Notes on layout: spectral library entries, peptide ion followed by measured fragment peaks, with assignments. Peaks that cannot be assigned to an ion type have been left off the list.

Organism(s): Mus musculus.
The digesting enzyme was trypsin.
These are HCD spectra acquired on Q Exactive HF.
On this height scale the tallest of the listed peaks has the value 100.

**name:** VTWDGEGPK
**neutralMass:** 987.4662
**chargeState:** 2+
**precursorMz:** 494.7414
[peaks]
129.103 -> 100 "y1-18"
130.086 -> 45 "y1-17"
147.113 -> 56 "y1"
159.092 -> 32 "Imm-W"
173.129 -> 89 "a2"
183.112 -> 20 "b2-18"
201.122 -> 35 "b2"
244.092 -> 23 "int(GEG)"
244.166 -> 13 "y2"
301.186 -> 45 "y3"
386.168 -> 48 "y7-17^2"
487.255 -> 35 "y5"
602.279 -> 42 "y6"
788.354 -> 52 "y7"
889.400 -> 23 "y8"
$$$$
Confidence: almost certain, 99%

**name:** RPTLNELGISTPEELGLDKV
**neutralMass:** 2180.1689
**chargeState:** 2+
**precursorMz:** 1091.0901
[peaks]
199.107 -> 26 "int(PT)"
227.103 -> 25 "int(PE)"
229.155 -> 25 "y2-17"
244.130 -> 85 "int(DK)"
246.181 -> 100 "y2"
254.160 -> 40 "b2"
356.146 -> 70 "int(PEE)"
361.207 -> 65 "y3"
531.315 -> 63 "y5"
644.397 -> 26 "y6"
711.374 -> 41 "b6"
824.460 -> 30 "b7"
994.569 -> 49 "b9"
999.536 -> 41 "y9"
1082.591 -> 63 "p-17^2"
1154.647 -> 32 "a11"
1164.639 -> 39 "b11-18"
1182.650 -> 99 "b11"
1187.616 -> 29 "y11"
1408.733 -> 33 "b13"
1537.793 -> 48 "b14"
1936.019 -> 28 "b18"
$$$$
Confidence: almost certain, 99%

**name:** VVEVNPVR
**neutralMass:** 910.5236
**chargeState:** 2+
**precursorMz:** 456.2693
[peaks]
158.093 -> 10 "y1-17"
171.149 -> 100 "a2"
175.119 -> 50 "y1"
199.144 -> 35 "b2"
328.187 -> 7 "b3"
354.214 -> 16 "y3-17"
371.241 -> 23 "y3"
485.283 -> 25 "y4"
584.354 -> 39 "y5"
695.385 -> 7 "y6-18"
713.395 -> 100 "y6"
812.465 -> 17 "y7"
$$$$
Confidence: almost certain, 99%

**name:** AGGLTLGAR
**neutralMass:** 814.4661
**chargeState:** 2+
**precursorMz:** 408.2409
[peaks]
129.066 -> 27 "b2"
158.093 -> 21 "a3"
175.119 -> 100 "y1"
186.087 -> 29 "b3"
286.149 -> 14 "y3-17"
303.177 -> 34 "y3"
400.218 -> 10 "b5"
416.260 -> 40 "y4"
517.309 -> 95 "y5"
687.414 -> 16 "y7"
744.433 -> 25 "y8"
$$$$
Confidence: almost certain, 99%